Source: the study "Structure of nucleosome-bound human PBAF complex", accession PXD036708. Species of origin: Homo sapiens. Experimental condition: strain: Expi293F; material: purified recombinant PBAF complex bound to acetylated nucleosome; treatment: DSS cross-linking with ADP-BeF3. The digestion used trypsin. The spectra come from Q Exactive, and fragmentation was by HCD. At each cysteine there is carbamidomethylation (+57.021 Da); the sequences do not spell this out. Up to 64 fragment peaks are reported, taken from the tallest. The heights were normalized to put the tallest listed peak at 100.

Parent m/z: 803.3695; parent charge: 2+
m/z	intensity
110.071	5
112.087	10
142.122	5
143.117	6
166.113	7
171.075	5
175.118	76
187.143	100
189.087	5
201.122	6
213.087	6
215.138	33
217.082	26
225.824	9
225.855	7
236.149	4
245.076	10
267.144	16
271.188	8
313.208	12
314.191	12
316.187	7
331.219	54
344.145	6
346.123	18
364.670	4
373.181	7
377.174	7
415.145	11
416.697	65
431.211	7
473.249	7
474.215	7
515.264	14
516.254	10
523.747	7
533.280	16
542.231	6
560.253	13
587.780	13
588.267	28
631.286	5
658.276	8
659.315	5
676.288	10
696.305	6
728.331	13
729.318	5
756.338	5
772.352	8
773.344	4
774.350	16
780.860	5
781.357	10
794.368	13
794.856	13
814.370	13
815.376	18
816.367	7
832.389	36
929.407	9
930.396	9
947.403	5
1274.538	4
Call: TLTDEVN(deam)SPDSDRR
Chance of being right: 0.99
Mods: deamidation on N7 | Monoisotopic mass: 1604.7278 Da | Mass error: -2.1 ppm | Matched intensity: 78% | Bonds covered: 9 of 13 | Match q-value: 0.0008 | Neutral mass: 1604.724 Da | Order not fixed by the main ion series: T1-L2, S8-D10, S11-D12
Identified fragments: a2 = 187.14; y1 = 175.12; y7++ = 416.70; y2 = 331.22; y7 = 832.39; b2 = 215.14; y10++ = 588.27; internal-TD = 217.08; internal-TDE = 346.12; b7 = 774.35; y4 = 533.28; y4-H2O = 515.26; y7-H2O = 814.37; b5 = 560.25; y6-NH3 = 728.33; p-H2O++ = 794.37; p-NH3++ = 794.86; y2-H2O = 313.21; y2-NH3 = 314.19; internal-N(deam)SPD = 415.15; Imm-R-NH3 = 112.09; y4-NH3 = 516.25; internal-DE = 245.08; y8-NH3 = 930.40; y8-H2O = 929.41; y8++ = 474.22; b4 = 431.21; b3 = 316.19; y9++ = 523.75; internal-DEV = 344.15; internal-PD = 213.09; y12++ = 696.31; internal-TD-CO = 189.09; y5-NH3 = 631.29; y8 = 947.40; b7-H2O = 756.34; b6 = 659.32